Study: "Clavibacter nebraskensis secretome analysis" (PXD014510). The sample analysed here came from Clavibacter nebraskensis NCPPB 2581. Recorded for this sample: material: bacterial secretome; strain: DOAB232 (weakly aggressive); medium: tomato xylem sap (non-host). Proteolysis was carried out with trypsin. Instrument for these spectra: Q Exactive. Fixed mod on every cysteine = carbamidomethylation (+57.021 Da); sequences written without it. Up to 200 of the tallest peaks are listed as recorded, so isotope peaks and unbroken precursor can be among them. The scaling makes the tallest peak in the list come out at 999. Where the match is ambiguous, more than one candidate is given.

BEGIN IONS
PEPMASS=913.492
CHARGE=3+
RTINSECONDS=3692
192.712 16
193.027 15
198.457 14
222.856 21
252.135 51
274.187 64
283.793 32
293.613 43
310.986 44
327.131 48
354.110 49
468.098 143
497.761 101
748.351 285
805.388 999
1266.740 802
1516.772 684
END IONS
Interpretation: TKPVVVIAEELSPATVDALGPDFDVR, probability 60%
Neutral mass: 2737.454 Da
Fragment matches: 274.187: y2 | 748.351: y6 | 805.388: y7 | 1266.740: b12